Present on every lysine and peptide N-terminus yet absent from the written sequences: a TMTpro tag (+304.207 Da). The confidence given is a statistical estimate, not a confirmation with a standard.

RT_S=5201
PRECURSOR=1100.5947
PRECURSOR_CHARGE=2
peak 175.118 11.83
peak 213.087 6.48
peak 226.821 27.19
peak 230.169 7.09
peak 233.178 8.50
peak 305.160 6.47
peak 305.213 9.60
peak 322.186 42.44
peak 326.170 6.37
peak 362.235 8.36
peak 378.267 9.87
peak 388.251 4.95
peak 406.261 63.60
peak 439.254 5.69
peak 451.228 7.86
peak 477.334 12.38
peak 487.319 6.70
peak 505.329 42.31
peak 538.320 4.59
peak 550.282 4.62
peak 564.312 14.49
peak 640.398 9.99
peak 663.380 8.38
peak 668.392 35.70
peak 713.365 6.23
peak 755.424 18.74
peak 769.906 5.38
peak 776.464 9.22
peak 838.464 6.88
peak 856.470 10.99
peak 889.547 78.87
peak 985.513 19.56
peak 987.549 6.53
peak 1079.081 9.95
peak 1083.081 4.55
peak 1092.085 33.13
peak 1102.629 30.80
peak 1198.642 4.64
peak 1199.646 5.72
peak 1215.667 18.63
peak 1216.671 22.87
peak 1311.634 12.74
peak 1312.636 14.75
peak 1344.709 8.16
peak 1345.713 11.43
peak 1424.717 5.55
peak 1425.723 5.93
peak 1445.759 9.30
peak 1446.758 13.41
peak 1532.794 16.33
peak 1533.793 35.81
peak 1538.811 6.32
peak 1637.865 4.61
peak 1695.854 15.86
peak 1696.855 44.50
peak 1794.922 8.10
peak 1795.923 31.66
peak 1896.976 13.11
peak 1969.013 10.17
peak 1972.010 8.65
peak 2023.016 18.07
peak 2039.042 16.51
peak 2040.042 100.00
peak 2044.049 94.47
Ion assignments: y1 175.118; y2 322.186; y3 451.228; y4 564.312; y5 663.380; y6 776.464; y7 889.547; y10 1215.667; y11 1344.709; y12 1445.759; y13 1532.794; y14 1695.854; y15 1794.922; b1 406.261; b2 505.329; b3 668.392; b4 755.424; b5 856.470; b6 985.513; b9 1311.634; b10 1424.717; y2-NH3 305.160; y8-NH3 987.549; y10-NH3 1198.642; b2-H2O 487.319; b5-H2O 838.464; a1 378.267; a2 477.334; a3 640.398; parent-NH3^2 1092.085; internal-PD 213.087; internal-PDL 326.170; internal-PDLL 439.254; internal-PDLLV 538.320; cleaved tag 305.213; y10-NH3 iso1 1199.646; y10 iso1 1216.671; b9 iso1 1312.636; y11 iso1 1345.713; b10 iso1 1425.723; y12 iso1 1446.758
Possible sequences: {"TVYSTENPDLLVLEFR": 0.99}
Modified residues: only the fixed ones; Formula: C94[13C]7H159N21[15N]2O31; Calculated monoisotopic mass: 2199.1748 Da; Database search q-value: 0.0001

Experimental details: Cleavage enzyme: trypsin. The data come from Orbitrap Fusion Lumos.